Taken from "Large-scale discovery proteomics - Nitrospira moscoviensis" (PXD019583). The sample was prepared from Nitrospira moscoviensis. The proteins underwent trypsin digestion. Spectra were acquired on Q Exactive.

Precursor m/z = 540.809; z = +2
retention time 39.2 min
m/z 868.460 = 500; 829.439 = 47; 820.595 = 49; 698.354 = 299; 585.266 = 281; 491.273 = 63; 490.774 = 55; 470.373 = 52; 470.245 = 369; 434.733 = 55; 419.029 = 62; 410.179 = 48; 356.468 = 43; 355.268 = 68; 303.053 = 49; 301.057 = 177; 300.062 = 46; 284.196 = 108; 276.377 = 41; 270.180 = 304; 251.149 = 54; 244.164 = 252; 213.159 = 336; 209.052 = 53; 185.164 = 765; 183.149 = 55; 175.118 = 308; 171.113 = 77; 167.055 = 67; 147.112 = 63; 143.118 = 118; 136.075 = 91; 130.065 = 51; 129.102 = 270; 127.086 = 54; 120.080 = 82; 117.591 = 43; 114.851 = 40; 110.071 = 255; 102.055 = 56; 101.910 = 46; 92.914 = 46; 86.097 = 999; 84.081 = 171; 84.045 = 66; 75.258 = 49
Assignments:
immonium L/I 86.10
immonium H 110.07
int(LG-CO) 143.12
int(LG) 171.11
y1+ 175.12
a2+ 185.16
b2+ 213.16
b3+ 270.18
int(LGL) 284.20
y8++ 434.73
y4+ 470.25
y9++ 491.27
y5+ 585.27
y6+ 698.35
y8+ 868.46
ID: VLGLLDGTHR, 99%
Modifications: none
Calculated mass: 1079.6087 Da
Share of listed intensity explained: 67%
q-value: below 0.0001
Observed mass: 1079.603 Da
Residues the ladder does not order: G7-H9